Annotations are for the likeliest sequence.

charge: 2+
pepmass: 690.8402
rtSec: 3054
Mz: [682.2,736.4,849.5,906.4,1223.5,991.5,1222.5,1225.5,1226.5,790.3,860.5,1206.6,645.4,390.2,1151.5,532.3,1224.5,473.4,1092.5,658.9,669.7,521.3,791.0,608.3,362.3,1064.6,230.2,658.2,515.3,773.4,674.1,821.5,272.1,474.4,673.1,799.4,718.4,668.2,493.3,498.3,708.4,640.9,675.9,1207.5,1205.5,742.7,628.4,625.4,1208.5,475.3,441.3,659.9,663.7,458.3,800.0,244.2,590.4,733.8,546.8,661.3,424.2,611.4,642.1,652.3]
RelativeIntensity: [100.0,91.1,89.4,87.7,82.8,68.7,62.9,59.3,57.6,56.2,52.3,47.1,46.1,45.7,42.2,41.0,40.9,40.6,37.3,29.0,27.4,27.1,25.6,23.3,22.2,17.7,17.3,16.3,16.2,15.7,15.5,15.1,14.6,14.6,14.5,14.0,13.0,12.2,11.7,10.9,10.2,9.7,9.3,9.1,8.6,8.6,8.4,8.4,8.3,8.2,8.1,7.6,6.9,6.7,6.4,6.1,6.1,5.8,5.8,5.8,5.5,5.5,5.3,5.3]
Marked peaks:
y2-NH3+ 272.1
a1+ 362.3
b1+ 390.2
y3-NH3+ 458.3
y3+ 475.3
a2+ 493.3
y4-NH3+ 515.3
b2+ 521.3
y4+ 532.3
b3-H2O+ 590.4
b3+ 608.3
y5-NH3+ 628.4
y5+ 645.4
prec-H2O++ 682.2
a4+ 708.4
b4-H2O+ 718.4
b4+ 736.4
y6+ 773.4
a5+ 821.5
b5+ 849.5
y7+ 860.5
b6+ 906.4
y8+ 991.5
a7+ 1064.6
b7+ 1092.5
b8+ 1206.6
b8+ isotope 1207.5
Proposed peptide: [TMT6plex]-C[Carbamidomethyl]MSQIGWNR (confidence 99%)
Modified residues: a TMT 6/10/11-plex tag on the N-terminus and carbamidomethylation on C1 | Error: +1.3 ppm | Intensity explained: 55% | Bond coverage: 8 of 8 | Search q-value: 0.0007 | From protein: Glucose-6-phosphate 1-dehydrogenase (G6PD, P11413) | Protein positions: 158-166 | Protein's organism: Homo sapiens | Specificity: one end was not made by the enzyme

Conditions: Sample origin: Homo sapiens. For digestion, trypsin was used. MS/MS on Orbitrap Fusion Lumos, fragmentation by CID. Expect fragment mass errors of up to 0.5 m/z.